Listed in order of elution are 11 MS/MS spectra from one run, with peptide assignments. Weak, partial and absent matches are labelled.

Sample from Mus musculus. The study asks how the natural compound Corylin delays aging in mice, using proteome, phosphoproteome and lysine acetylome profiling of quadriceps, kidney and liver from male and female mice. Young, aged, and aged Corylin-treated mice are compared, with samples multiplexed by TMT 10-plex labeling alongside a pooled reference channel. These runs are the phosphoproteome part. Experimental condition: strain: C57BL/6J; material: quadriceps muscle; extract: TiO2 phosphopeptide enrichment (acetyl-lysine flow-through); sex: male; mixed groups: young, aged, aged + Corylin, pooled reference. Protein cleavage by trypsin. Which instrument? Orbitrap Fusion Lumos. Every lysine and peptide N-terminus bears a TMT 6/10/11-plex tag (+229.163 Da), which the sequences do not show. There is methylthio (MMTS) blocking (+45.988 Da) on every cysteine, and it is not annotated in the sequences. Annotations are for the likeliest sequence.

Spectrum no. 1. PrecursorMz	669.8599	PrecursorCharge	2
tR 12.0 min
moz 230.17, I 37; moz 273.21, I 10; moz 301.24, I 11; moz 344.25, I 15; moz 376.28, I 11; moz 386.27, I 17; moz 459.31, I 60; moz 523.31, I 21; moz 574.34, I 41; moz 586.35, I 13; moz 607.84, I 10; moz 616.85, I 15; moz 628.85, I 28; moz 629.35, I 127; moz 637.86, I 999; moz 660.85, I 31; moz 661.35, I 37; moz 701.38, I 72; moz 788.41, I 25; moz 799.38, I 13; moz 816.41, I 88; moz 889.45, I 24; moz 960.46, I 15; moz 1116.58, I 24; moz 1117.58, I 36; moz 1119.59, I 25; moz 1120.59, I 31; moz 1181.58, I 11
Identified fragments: 376.28 -> y1+ +K, 523.31 -> y2+ +M[Oxidation], 386.27 -> b1+ +R, 586.35 -> b3+ +AE, 701.38 -> b4+ +D, 816.41 -> b5+ +D, 459.31 -> y2-CH4SO+, 574.34 -> y3-CH4SO+, 889.45 -> y6-CH4SO+, 799.38 -> b5-NH3+, 788.41 -> a5+, 637.86 -> precursor-CH4SO++, 660.85 -> precursor-H2O++, 661.35 -> precursor-NH3++, 230.17 -> tag ion
Suggested sequence: RAEDDM[Oxidation]K
Confidence in the match: very strong
Calculated monoisotopic mass: 1337.7015 Da; Mass error: +2.8 ppm; From protein: Troponin T, fast skeletal muscle (Tnnt3, Q9QZ47); Protein positions: 150-156

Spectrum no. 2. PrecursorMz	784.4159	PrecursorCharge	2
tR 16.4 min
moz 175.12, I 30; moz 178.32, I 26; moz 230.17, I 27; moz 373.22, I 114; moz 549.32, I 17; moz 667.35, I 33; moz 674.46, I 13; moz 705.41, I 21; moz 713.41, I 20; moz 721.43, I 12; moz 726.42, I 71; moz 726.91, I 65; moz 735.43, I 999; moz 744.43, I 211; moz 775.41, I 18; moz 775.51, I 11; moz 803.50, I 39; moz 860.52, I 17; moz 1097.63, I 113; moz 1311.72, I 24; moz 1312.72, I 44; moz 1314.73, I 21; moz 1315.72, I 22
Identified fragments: 175.12 -> y1+ +R, 373.22 -> y3+ +PT, 674.46 -> b2+ +SK, 803.50 -> b3+ +E, 860.52 -> b4+ +G, 667.35 -> y7-H3PO4+, 1097.63 -> b7-H3PO4+, 549.32 -> b7-H3PO4++, 775.51 -> a3+, 735.43 -> precursor-H3PO4++, 775.41 -> precursor-H2O++, 230.17 -> tag ion
Suggested sequence: SKEGPGT[Phospho]PTR
Confidence in the match: very strong
Calculated monoisotopic mass: 1566.8173 Da; Mass error: -0.0 ppm; From protein: Zinc finger and BTB domain containing 16 (Zbtb16, Q3UQ17); Protein positions: 276-285

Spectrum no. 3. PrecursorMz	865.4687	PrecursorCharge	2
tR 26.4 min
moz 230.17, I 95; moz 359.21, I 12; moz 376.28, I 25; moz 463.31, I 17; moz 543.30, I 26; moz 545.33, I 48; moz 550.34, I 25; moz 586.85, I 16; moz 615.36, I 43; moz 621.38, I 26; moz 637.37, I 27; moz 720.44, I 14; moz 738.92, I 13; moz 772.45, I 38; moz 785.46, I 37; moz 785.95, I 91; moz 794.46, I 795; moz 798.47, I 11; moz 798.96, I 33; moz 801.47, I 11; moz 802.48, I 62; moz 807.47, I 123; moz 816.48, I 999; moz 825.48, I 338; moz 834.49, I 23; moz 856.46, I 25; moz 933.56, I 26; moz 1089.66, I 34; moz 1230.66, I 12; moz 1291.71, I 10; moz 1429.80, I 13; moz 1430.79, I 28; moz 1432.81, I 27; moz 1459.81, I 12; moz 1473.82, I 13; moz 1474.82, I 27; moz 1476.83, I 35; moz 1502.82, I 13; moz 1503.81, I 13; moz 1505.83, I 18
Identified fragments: 376.28 -> y1+ +K, 463.31 -> y2+ +S, 550.34 -> y3+ +S, 621.38 -> y4+ +A, 720.44 -> y5+ +V, 834.49 -> y6+ +N, 933.56 -> y7+ +V, 1089.66 -> y8+ +R, 545.33 -> y8++, 359.21 -> b1+ +E, 586.85 -> y9-H3PO4++, 637.37 -> y10-H3PO4++, 543.30 -> b3-H3PO4+, 798.47 -> b5-H3PO4+, 816.48 -> precursor-H3PO4++, 856.46 -> precursor-H2O++, 230.17 -> tag ion
Suggested sequence: ETT[Phospho]RVNVASSK
Confidence in the match: strong
Other candidates: ET[Phospho]TRVNVASSK (very weak)
The site of the modification is ambiguous.
Calculated monoisotopic mass: 1728.9177 Da; Mass error: +3.0 ppm; From protein: Titin (Ttn, A2ASS6); Protein positions: 27226-27236

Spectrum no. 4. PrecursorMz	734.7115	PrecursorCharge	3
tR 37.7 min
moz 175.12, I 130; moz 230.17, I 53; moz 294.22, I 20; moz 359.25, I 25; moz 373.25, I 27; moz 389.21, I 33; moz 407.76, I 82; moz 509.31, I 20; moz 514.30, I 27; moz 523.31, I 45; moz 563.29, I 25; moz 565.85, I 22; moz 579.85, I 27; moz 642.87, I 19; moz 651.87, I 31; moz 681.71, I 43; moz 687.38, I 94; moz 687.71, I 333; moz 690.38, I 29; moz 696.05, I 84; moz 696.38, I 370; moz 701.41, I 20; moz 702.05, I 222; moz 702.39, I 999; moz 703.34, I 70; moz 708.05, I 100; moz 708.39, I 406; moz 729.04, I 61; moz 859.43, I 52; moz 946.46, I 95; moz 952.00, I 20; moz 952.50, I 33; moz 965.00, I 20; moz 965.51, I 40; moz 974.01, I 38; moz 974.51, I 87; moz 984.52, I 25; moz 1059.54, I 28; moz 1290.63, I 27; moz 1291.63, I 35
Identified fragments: 175.12 -> y1+ +R, 389.21 -> y3+ +VD, 703.34 -> y6+ +GQE, 859.43 -> y8+ +GV, 946.46 -> y9+ +S, 1059.54 -> y10+ +L, 1290.63 -> y13+ +SGS, 294.22 -> b1++ +K, 373.25 -> b3++ +GT, 407.76 -> b4-H3PO4++, 523.31 -> b7-H3PO4++, 563.29 -> b7-H2O++, 579.85 -> b8-H3PO4++, 651.87 -> b10-H3PO4++, 701.41 -> b11-H3PO4++, 702.05 -> precursor-H3PO4+++, 729.04 -> precursor-NH3+++, 230.17 -> tag ion, 1291.63 -> y13+ isotope
Suggested sequence: KGTS[Phospho]SGSLSGVGQEVDR
Confidence in the match: strong
Calculated monoisotopic mass: 2201.1095 Da; Mass error: +1.4 ppm; From protein: Immunoglobulin-like and fibronectin type III domain-containing protein 1 (Igfn1, Q3KNY0); Protein positions: 1742-1758

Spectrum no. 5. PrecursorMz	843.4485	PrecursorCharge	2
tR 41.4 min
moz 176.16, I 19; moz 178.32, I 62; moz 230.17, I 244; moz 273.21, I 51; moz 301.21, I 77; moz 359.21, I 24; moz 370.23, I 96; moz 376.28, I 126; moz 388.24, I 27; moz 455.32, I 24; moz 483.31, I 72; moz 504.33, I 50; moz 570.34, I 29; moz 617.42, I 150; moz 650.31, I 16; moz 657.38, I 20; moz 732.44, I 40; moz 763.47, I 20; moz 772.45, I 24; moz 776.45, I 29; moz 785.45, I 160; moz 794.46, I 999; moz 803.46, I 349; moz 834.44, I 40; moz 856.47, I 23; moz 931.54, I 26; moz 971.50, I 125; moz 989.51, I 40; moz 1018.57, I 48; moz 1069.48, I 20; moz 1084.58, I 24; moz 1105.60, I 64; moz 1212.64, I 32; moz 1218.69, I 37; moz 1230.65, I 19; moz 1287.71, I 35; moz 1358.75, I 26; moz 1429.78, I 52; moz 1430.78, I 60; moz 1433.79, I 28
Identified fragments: 376.28 -> y1+ +K, 504.33 -> y2+ +Q, 617.42 -> y3+ +L, 732.44 -> y4+ +D, 931.54 -> y6+ +QA, 1018.57 -> y7+ +S, 1105.60 -> y8+ +S, 1218.69 -> y9+ +L, 301.21 -> b1+ +A, 1069.48 -> b8+, 1287.71 -> y10-H3PO4+, 370.23 -> b2-H3PO4+, 483.31 -> b3-H3PO4+, 570.34 -> b4-H3PO4+, 650.31 -> b4-H2O+, 657.38 -> b5-H3PO4+, 856.47 -> b7-H3PO4+, 971.50 -> b8-H3PO4+, 1084.58 -> b9-H3PO4+, 1212.64 -> b10-H3PO4+, 273.21 -> a1+, 794.46 -> precursor-H3PO4++, 834.44 -> precursor-H2O++, 230.17 -> tag ion
Suggested sequence: AS[Phospho]LSSQADLQK
Confidence in the match: very strong
Calculated monoisotopic mass: 1684.8803 Da; Mass error: +1.3 ppm; From protein: Protein cordon-bleu (Cobl, Q5NBX1); Protein positions: 345-355

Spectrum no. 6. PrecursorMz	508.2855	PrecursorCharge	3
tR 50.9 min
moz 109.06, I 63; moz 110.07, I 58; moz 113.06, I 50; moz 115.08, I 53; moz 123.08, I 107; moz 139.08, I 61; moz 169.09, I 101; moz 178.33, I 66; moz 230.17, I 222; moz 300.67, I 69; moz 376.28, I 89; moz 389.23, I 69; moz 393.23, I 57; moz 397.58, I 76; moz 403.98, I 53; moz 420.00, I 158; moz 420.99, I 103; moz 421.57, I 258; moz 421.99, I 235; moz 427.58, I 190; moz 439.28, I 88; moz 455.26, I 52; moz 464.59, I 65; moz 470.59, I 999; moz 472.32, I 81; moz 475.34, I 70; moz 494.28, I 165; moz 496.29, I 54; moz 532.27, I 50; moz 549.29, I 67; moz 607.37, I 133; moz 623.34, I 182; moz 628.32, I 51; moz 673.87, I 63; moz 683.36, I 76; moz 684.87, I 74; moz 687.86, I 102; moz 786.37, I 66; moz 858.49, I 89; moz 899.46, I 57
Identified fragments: 532.27 -> y4+, 393.23 -> b1+ +Y, 494.28 -> b2+ +T, 607.37 -> b3+ +L, 496.29 -> b6++ +LRD, 786.37 -> y6-NH3+, 899.46 -> y7-NH3+, 623.34 -> b8-NH3++, 687.86 -> b9-NH3++, 230.17 -> tag ion
Suggested sequence: YTLLRDRDEL
Confidence in the match: strong
Calculated monoisotopic mass: 1521.8354 Da; Mass error: -0.5 ppm; From protein: Endoplasmic reticulum resident protein 44 (Erp44, Q9D1Q6); Protein positions: 397-406

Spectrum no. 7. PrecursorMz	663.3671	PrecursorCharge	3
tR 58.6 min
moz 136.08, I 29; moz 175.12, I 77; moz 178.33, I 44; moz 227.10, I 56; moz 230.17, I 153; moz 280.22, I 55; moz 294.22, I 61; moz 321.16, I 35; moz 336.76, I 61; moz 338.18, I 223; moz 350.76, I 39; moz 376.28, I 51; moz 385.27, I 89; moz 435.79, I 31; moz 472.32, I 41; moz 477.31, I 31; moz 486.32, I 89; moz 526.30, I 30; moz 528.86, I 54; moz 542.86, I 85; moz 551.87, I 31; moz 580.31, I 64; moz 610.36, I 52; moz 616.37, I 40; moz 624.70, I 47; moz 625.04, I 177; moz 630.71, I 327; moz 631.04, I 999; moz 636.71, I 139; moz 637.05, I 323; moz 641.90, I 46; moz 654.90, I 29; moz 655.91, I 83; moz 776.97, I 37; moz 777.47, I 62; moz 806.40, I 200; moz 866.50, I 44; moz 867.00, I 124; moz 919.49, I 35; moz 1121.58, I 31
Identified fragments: 175.12 -> y1+ +R, 338.18 -> y2+ +Y, 580.31 -> y4+ +IE, 806.40 -> y6+ +PE, 919.49 -> y7+ +L, 1121.58 -> y9+ +TT, 294.22 -> b1++ +K, 350.76 -> b2++ +L, 321.16 -> y2-NH3+, 385.27 -> b3-H3PO4++, 435.79 -> b4-H3PO4++, 486.32 -> b5-H3PO4++, 526.30 -> b5-H2O++, 542.86 -> b6-H3PO4++, 655.91 -> b8-H3PO4++, 776.97 -> b10-H3PO4++, 630.71 -> precursor-H3PO4+++, 136.08 -> immonium Y, 230.17 -> tag ion, 777.47 -> b10-H3PO4++ isotope
Suggested sequence: KLS[Phospho]TTLPEIEYR
Confidence in the match: very strong
Calculated monoisotopic mass: 1987.0797 Da; Mass error: -0.1 ppm; From protein: Macoilin (Maco1, Q7TQE6); Protein positions: 242-253

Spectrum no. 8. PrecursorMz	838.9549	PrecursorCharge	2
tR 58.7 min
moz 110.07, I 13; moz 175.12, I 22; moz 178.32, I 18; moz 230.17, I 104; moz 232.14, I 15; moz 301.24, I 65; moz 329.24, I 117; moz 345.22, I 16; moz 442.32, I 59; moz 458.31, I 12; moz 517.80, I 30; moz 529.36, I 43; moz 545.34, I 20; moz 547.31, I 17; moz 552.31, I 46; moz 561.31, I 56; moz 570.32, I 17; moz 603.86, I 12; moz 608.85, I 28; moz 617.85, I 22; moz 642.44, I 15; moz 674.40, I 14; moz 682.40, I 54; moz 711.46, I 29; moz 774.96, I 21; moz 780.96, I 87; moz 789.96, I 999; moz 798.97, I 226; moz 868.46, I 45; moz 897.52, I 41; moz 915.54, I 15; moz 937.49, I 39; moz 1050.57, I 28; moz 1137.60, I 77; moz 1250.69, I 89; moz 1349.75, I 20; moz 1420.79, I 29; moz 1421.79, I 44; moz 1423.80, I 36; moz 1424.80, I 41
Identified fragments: 175.12 -> y1+ +R, 232.14 -> y2+ +G, 345.22 -> y3+ +I, 458.31 -> y4+ +I, 545.34 -> y5+ +S, 682.40 -> y6+ +H, 868.46 -> y8+ +GE, 329.24 -> b1+ +V, 442.32 -> b2+ +I, 529.36 -> b3+ +S, 642.44 -> b4+ +L, 937.49 -> y9-H3PO4+, 1050.57 -> y10-H3PO4+, 1137.60 -> y11-H3PO4+, 1250.69 -> y12-H3PO4+, 711.46 -> b5-H3PO4+, 897.52 -> b7-H3PO4+, 517.80 -> b8-H3PO4++, 561.31 -> b9-H3PO4++, 617.85 -> b10-H3PO4++, 674.40 -> b11-H3PO4++, 301.24 -> a1+, 789.96 -> precursor-H3PO4++, 110.07 -> immonium H, 230.17 -> tag ion
Suggested sequence: VISLS[Phospho]GEHSIIGR
Confidence in the match: very strong
Calculated monoisotopic mass: 1675.8861 Da; Mass error: +5.4 ppm; From protein: Superoxide dismutase [Cu-Zn] (Sod1, P08228); Protein positions: 104-116

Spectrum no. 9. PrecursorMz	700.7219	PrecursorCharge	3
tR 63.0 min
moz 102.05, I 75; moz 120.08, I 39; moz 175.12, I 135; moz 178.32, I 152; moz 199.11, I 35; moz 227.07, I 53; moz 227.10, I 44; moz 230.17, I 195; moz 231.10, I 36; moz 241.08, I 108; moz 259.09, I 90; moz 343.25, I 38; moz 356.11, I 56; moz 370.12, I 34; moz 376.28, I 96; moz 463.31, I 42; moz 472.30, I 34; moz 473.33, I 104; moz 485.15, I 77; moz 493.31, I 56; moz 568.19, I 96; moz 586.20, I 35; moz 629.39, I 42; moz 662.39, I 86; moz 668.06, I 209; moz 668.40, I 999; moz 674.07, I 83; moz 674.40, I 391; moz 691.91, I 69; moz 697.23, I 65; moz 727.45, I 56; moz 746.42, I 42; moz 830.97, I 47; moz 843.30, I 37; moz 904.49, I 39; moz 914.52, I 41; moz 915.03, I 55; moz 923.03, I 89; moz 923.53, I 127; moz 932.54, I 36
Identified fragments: 175.12 -> y1+ +R, 746.42 -> y6+, 904.49 -> y8+ +SA, 343.25 -> b1+ +I, 472.30 -> b2+ +E, 493.31 -> b5-H3PO4++, 668.06 -> precursor-H3PO4+++, 102.05 -> immonium E, 120.08 -> immonium F, 230.17 -> tag ion
Suggested sequence: IESKS[Phospho]ISAPVIFDR
Confidence in the match: weak
Other candidates: IES[Phospho]KSISAPVIFDR (very weak)
The site of the modification is ambiguous.
From protein: Sorting nexin-2 (Snx2, Q9CWK8); Protein positions: 113-126

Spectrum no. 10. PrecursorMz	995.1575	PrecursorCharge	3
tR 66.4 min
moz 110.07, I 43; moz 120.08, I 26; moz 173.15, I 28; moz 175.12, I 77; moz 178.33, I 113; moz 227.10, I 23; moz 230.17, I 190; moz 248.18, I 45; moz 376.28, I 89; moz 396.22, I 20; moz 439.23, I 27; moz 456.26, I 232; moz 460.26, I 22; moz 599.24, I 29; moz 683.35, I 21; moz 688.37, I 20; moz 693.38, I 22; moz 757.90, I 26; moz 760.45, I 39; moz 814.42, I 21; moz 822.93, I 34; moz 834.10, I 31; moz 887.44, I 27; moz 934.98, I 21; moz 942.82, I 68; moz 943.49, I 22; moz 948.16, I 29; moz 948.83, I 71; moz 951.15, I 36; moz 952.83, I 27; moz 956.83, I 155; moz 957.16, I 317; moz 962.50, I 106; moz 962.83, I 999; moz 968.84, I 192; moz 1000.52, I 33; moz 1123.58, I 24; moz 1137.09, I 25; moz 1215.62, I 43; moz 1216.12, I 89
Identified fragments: 175.12 -> y1+ +R, 456.26 -> y4+ +PPS, 460.26 -> b2+ +TE, 693.38 -> b9++, 757.90 -> b10++ +E, 943.49 -> b13++ +ELE, 439.23 -> y4-NH3+, 683.35 -> y7-H3PO4+, 887.44 -> y9-H3PO4+, 1000.52 -> y10-H3PO4+, 934.98 -> b13-NH3++, 1215.62 -> b19-H3PO4++, 962.50 -> precursor-H3PO4+++, 120.08 -> immonium F, 230.17 -> tag ion, 1216.12 -> b19-H3PO4++ isotope
Suggested sequence: TEEERLRLEEELELGFSAS[Phospho]PPSR
Confidence in the match: moderate
Other candidates: TEEERLRLEEELELGFS[Phospho]ASPPSR (very weak)
The site of the modification is ambiguous.
From protein: Titin (Ttn, A2ASS6); Protein positions: 33897-33919

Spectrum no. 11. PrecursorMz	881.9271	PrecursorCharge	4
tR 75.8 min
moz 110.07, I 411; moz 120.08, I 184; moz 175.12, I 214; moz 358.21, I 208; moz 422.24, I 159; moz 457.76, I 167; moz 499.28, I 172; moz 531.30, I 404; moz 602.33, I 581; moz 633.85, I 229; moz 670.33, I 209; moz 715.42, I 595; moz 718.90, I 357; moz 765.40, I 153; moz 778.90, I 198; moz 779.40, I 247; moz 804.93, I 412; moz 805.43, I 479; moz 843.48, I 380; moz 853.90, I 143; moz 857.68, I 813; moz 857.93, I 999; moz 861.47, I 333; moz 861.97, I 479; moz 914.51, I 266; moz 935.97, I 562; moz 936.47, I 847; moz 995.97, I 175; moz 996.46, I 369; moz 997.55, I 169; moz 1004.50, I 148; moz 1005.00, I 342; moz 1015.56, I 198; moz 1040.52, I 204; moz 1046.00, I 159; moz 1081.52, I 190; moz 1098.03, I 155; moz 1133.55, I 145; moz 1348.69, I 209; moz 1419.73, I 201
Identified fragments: 175.12 -> y1+ +R, 531.30 -> b3+ +SVD, 602.33 -> b4+ +A, 715.42 -> b5+ +L, 843.48 -> b6+ +Q, 914.51 -> b7+ +A, 1015.56 -> b8+ +T, 1348.69 -> b11+ +FAD, 1419.73 -> b12+ +A, 778.90 -> b13++ +H, 995.97 -> b17++, 499.28 -> y10-H3PO4++, 633.85 -> y13-H3PO4++, 718.90 -> y15-H3PO4++, 804.93 -> y17-H3PO4++, 861.47 -> y18-H3PO4++, 935.97 -> y19-H3PO4++, 1004.50 -> y20-H3PO4++, 997.55 -> b8-H2O+, 110.07 -> immonium H, 120.08 -> immonium F, 779.40 -> b13++ isotope, 805.43 -> y17-H3PO4++ isotope, 861.97 -> y18-H3PO4++ isotope, 936.47 -> y19-H3PO4++ isotope, 996.46 -> b17++ isotope, 1005.00 -> y20-H3PO4++ isotope
Suggested sequence: SVDALQATFADAHCLGDVAPTALAEGRGS[Phospho]VAR
Confidence in the match: strong
Calculated monoisotopic mass: 3523.6792 Da; Mass error: +0.0 ppm; From protein: Perilipin-5 (Plin5, Q8BVZ1); Protein positions: 337-368